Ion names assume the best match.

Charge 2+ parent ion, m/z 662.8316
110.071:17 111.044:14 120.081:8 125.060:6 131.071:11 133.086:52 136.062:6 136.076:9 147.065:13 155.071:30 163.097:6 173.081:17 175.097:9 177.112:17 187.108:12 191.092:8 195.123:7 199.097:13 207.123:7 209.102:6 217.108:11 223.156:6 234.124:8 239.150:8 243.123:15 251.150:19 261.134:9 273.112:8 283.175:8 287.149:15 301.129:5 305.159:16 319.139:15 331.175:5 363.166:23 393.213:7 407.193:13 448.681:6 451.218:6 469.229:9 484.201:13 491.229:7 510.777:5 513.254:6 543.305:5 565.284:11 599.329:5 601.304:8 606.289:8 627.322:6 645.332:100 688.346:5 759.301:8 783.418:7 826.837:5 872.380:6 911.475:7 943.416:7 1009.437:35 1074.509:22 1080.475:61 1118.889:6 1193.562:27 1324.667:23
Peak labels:
1080.475 → b9
1009.437 → b8
1193.562 → b10
363.166 → b6-H2O²⁺
1074.509 → y9
251.150 → b2
110.071 → H immonium
606.289 → y10²⁺
120.081 → F immonium
491.229 → b4-H2O
223.156 → a2
872.380 → b7
Best candidate: IHEEFSEHALL (high)
Modified residues: none
Formula: C60H89N15O19
Precursor mass error: +2.1 ppm
Intensity explained: 27%
Bond coverage: 6 of 10
Protein match: Exosome complex exonuclease RRP44 (DIS3, Q9Y2L1)
Protein's organism: Homo sapiens
Precursor neutral mass: 1323.649 Da

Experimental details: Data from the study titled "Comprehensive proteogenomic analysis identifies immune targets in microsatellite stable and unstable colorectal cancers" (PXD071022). The sample was taken from Homo sapiens. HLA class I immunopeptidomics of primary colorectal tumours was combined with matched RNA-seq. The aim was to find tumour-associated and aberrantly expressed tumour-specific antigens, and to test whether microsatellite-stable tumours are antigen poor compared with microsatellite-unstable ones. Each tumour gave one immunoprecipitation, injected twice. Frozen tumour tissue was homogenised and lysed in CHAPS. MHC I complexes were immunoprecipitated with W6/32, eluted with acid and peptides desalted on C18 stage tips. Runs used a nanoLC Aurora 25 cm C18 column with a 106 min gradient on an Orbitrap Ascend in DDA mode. Recorded for this sample: material: primary tumor tissue (colon); clinical group: colorectal adenocarcinoma; extract: HLA class I peptides (W6/32 immunoprecipitation). Keep in mind that nobody digested this sample with a protease before measuring it. MS instrument: Orbitrap Ascend.